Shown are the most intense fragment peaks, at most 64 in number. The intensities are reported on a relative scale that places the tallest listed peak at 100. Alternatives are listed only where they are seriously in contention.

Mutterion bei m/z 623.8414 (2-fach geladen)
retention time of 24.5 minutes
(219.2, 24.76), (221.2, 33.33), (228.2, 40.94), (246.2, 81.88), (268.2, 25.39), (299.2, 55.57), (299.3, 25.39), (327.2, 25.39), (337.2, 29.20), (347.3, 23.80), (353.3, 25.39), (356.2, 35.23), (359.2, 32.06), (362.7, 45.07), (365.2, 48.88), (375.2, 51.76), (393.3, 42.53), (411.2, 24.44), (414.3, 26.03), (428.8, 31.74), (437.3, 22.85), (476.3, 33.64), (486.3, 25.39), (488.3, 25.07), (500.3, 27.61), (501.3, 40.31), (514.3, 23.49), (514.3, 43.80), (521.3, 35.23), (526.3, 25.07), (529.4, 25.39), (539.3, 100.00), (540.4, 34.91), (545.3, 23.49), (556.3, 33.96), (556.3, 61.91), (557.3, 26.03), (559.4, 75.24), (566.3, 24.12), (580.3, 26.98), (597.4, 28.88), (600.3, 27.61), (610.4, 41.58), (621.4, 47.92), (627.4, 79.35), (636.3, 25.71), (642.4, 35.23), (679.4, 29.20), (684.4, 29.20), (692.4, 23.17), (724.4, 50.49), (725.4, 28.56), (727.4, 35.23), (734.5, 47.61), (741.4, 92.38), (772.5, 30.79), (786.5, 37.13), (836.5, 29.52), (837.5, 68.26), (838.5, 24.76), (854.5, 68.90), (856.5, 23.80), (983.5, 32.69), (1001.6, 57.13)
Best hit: GAVTNLANLFVQ (0.99)
Molecular formula: C56H91N15O17
Calculated mass: 1245.6717 Da
Error: -2.8 ppm
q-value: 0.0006
From protein: Phosphoenolpyruvate carboxykinase (ATP) (PCK1, P10963)
Residues: 517-528
Neutral mass: 1245.668 Da
Peptide ends: one end was not made by the enzyme
Residues whose order the peaks leave open: G1-V3, T4-L6, V11-Q12
Identified fragments:
| m/z | ion |
|---|---|
| 228.2 | b3 |
| 246.2 | y2 |
| 375.2 | y3-H2O |
| 393.3 | y3 |
| 488.3 | y4-H2O |
| 556.3 | b6 |
| 557.3 | b6 13C |
| 627.4 | b7 |
| 741.4 | b8 |
| 836.5 | b9-H2O |
| 854.5 | b9 |
| 1001.6 | b10 |

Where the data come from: The sample is from Saccharomyces cerevisiae. Sample details: strain: BY4741; material: isolated vacuoles; genotype: wild type; time: stationary phase. The proteins underwent trypsin digestion. Fragments were measured at unit resolution, so match them within 0.5 m/z.